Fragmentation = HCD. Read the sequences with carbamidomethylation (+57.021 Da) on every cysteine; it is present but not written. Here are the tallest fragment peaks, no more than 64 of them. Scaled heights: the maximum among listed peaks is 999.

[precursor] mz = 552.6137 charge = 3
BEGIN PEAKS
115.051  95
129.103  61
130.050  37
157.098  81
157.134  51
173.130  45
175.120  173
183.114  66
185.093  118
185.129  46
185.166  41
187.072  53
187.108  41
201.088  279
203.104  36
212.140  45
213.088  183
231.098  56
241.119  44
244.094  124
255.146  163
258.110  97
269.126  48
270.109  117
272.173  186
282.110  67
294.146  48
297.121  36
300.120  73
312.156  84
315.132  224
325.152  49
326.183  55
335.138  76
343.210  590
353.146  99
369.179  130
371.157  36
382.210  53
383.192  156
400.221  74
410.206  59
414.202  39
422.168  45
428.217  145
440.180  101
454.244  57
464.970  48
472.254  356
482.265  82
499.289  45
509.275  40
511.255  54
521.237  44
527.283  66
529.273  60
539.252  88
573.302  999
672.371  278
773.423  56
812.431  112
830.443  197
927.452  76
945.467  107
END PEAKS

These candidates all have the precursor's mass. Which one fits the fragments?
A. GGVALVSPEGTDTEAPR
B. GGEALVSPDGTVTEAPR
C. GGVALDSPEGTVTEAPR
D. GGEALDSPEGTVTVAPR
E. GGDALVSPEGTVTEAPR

Selected: B, GGEALVSPDGTVTEAPR. The b and y ion matches total 6 for A, 14 for B, 9 for C, 7 for D and 10 for E.

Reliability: near certain, 99%
Ion assignments:
115.05: b2
157.10: int SP-CO
157.13: int AL-CO
175.12: y1
185.09: int SP
185.13: int AL
187.07: int GE
187.11: int VS
201.09: int EA
203.10: int TE-CO
213.09: int PD
231.10: int TE
244.09: b3
255.15: y2-NH3
258.11: int GEA
270.11: int PDG
272.17: y2
282.11: int SPD-H2O
297.12: b4-H2O
300.12: int SPD
315.13: b4
326.18: y3-NH3
343.21: y3
371.16: int PDGT
400.22: a5
410.21: b5-H2O
428.22: b5
454.24: y4-H2O
472.25: y4
499.29: a6
509.28: b6-H2O
527.28: b6
573.30: y5
672.37: y6
773.42: y7
812.43: y8-H2O
830.44: y8
927.45: y9-H2O
945.47: y9